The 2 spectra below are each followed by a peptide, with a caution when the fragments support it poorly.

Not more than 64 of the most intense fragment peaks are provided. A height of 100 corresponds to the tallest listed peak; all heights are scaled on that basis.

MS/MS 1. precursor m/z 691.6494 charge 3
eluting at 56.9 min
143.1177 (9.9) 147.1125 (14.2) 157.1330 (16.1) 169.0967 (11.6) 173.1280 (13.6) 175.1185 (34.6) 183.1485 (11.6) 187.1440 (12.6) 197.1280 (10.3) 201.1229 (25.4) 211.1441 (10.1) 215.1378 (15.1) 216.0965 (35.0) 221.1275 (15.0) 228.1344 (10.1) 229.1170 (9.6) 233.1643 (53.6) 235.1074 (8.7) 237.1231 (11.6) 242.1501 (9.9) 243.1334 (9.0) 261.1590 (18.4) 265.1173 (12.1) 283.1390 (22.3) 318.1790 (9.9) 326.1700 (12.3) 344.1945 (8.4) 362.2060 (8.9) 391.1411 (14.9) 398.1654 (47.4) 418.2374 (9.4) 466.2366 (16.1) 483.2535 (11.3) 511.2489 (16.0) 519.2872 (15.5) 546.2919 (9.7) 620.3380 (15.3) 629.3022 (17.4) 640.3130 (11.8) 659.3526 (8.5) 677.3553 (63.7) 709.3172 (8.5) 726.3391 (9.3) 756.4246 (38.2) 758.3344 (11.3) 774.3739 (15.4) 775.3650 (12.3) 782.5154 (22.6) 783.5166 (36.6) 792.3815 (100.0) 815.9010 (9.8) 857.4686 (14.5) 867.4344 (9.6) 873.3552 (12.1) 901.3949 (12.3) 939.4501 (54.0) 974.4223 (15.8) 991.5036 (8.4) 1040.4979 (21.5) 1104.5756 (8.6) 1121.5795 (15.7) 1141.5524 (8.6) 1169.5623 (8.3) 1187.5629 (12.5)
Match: TNPANDIC(cam)FTFN(deam)GTTSGVR
Chance of being right: 99%
Formula: C87H133N25O32S
Peak labels:
y1: 175.1185
b2: 216.0965
internal NPA: 283.1390
internal PAND: 398.1654
y4: 418.2374
internal PANDI: 511.2489
y5: 519.2872
y6: 620.3380
y7: 677.3553
b7-NH3: 709.3172
b7: 726.3391
y8-H2O: 774.3739
y8: 792.3815
y9: 939.4501
y10: 1040.4979
y11-H2O: 1169.5623
y11: 1187.5629

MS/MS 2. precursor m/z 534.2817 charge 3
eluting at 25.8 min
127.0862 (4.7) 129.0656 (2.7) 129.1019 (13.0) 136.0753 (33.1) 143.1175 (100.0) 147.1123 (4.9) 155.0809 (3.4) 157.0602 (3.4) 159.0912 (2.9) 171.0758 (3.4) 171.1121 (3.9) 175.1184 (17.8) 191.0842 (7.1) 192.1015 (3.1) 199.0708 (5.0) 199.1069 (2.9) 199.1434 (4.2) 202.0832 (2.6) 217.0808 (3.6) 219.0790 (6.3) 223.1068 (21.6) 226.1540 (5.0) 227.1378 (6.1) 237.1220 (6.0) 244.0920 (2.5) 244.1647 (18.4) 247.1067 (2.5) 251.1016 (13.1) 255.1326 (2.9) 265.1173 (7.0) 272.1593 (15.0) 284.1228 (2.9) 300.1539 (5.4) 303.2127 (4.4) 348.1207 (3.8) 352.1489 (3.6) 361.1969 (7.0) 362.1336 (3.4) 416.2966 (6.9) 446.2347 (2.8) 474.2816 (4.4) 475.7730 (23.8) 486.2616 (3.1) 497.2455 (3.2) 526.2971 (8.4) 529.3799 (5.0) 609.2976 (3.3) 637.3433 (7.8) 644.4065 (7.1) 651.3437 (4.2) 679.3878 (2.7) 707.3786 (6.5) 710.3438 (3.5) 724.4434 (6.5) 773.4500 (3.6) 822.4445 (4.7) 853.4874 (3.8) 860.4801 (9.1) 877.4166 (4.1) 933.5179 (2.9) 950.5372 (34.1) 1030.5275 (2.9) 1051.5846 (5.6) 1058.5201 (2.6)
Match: (cam)-LESYTPENRPLPK
Chance of being right: 75%
Other possibilities: LE(cam)SYTPENRPLPK, probability 10%
The site of the modification is ambiguous.
Peak labels (top candidate):
y1-H2O: 129.1019
imm. Y: 136.0753
a1: 143.1175
y1: 147.1123
b1: 171.1121
internal ES-H2O: 199.0708
internal TP: 199.1069
internal ES: 217.0808
internal SY-CO: 223.1068
y2-H2O: 226.1540
y2-NH3: 227.1378
internal YT-CO: 237.1220
internal EN: 244.0920
y2: 244.1647
internal YT-H2O: 247.1067
internal SY: 251.1016
internal YT: 265.1173
a2: 272.1593
b2: 300.1539
internal SYT: 352.1489
y8++: 475.7730
internal PENR: 497.2455
y9++: 526.2971
y11++: 651.3437
internal PENRPL: 707.3786
y6: 724.4434
y7: 853.4874
y8-NH3: 933.5179
y8: 950.5372
y9: 1051.5846

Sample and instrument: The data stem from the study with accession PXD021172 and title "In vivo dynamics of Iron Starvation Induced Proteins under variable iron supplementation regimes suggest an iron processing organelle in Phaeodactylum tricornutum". Sample from Phaeodactylum tricornutum. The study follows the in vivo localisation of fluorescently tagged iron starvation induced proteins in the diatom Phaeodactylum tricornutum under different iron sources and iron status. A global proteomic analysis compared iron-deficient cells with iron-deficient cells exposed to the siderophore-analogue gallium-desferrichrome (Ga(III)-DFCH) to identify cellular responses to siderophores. The sample: material: cells. For digestion, trypsin was used. Run on Q Exactive Plus.